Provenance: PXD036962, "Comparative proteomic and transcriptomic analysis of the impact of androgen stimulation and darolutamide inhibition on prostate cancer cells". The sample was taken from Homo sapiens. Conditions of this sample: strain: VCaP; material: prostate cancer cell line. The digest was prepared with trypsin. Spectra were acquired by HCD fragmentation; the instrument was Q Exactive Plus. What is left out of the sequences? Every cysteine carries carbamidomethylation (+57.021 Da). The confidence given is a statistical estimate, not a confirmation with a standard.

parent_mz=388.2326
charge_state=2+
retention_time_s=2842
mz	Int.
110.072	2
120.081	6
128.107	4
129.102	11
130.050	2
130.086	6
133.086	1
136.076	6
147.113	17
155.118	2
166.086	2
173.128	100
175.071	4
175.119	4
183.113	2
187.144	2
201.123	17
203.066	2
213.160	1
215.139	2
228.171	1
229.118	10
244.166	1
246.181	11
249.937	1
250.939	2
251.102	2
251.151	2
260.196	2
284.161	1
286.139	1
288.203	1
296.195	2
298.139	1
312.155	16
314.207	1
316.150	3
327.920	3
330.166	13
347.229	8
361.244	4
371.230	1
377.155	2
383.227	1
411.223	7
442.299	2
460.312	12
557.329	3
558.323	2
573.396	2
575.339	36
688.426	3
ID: SLDLTVK
Match probability: 0.60
Lower-ranked matches: SIDLTVK (confidence 0.40)
The I/L forms fit the peaks equally well.
Measured neutral mass: 774.451 Da
Interpreted peaks (best match): 147.113 -> y1; 246.181 -> y2; 347.229 -> y3; 460.312 -> y4; 575.339 -> y5; 688.426 -> y6; 201.123 -> b2; 316.150 -> b3; 129.102 -> y1-18; 130.086 -> y1-17; 228.171 -> y2-18; 442.299 -> y4-18; 557.329 -> y5-18; 183.113 -> b2-18; 298.139 -> b3-18; 411.223 -> b4-18; 173.128 -> a2; 187.144 -> LT-28 internal; 215.139 -> LT internal; 229.118 -> LD internal; 296.195 -> LTV-18 internal; 312.155 -> DLT-18 internal; 314.207 -> LTV internal; 330.166 -> DLT internal